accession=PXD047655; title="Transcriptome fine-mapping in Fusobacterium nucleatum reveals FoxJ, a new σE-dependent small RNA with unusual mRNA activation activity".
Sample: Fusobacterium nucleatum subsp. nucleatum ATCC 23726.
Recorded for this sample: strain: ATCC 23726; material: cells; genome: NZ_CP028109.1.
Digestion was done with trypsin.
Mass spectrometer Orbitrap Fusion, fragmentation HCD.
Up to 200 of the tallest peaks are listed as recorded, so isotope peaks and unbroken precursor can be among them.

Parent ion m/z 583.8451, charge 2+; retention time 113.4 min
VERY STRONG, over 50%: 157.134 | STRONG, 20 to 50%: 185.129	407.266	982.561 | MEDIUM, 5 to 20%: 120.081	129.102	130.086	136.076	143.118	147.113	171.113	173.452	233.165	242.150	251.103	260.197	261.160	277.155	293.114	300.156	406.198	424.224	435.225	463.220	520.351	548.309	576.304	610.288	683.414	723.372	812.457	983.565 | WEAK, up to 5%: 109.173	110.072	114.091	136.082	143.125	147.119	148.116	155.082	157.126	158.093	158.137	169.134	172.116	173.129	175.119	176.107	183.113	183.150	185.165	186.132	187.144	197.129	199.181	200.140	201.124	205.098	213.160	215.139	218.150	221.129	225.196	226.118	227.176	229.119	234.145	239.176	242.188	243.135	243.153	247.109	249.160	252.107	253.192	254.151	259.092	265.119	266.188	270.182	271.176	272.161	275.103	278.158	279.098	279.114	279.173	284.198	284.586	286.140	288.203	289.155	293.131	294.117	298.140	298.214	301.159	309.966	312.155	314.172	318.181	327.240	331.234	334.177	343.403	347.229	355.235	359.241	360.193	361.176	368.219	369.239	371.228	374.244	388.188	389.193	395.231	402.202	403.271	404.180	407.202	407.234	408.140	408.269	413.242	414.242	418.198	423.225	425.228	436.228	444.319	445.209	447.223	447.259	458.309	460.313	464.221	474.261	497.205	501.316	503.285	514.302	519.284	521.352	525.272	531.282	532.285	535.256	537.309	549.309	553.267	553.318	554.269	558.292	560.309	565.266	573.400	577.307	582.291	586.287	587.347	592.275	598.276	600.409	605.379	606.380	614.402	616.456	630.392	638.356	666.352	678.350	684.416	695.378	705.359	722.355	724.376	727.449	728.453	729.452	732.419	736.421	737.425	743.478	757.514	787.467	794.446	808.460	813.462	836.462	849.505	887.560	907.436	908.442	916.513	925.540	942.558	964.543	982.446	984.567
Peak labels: 147.113 -> y1 +K, 260.197 -> y2 +I, 407.266 -> y3 +F, 520.351 -> y4 +I, 683.414 -> y5 +Y, 812.457 -> y6 +E, 925.540 -> y7 +L, 982.561 -> y8 +G, 185.129 -> b2 +AI, 242.150 -> b3 +G, 355.235 -> b4 +L, 129.102 -> y1-H2O, 130.086 -> y1-NH3, 242.188 -> y2-H2O, 794.446 -> y6-H2O, 964.543 -> y8-H2O, 157.134 -> a2, 327.240 -> a4, 143.118 -> internal IG-CO, 171.113 -> internal IG, 215.139 -> internal LE-CO, 233.165 -> internal IF-CO, 243.135 -> internal LE, 249.160 -> internal YI-CO, 261.160 -> internal IF, 265.119 -> internal EY-CO, 275.103 -> internal EY-H2O, 277.155 -> internal YI, 284.198 -> internal IGL, 293.114 -> internal EY, 300.156 -> internal GLE, 374.244 -> internal IFI, 388.188 -> internal LEY-H2O, 406.198 -> internal LEY, 413.242 -> internal IGLE, 424.224 -> internal YIF, 463.220 -> internal GLEY, 519.284 -> internal LEYI, 537.309 -> internal YIFI, 553.267 -> internal EYIF, 120.081 -> imm(F), 136.076 -> imm(Y), 148.116 -> y1 13C, 158.137 -> a2 13C, 172.116 -> internal IG 13C, 186.132 -> b2 13C, 243.153 -> b3 13C, 278.158 -> internal YI 13C, 294.117 -> internal EY 13C, 301.159 -> internal GLE 13C, 389.193 -> internal LEY-H2O 13C, 407.202 -> internal LEY 13C, 408.269 -> y3 13C, 414.242 -> internal IGLE 13C, 425.228 -> internal YIF 13C, 464.221 -> internal GLEY 13C, 521.352 -> y4 13C, 554.269 -> internal EYIF 13C, 684.416 -> y5 13C, 813.462 -> y6 13C, 983.565 -> y8 13C, 984.567 -> y8 13C2
ID: AIGLEYIFIK
Chance of being right: 0.99
Other candidates: n/a
Molecular formula: C58H91N11O14
Monoisotopic mass: 1165.6747 Da
Precursor mass error: +0.8 ppm
Bond coverage: 8 of 9
Neutral mass: 1165.676 Da
Order not fixed by the main ion series: A1-I2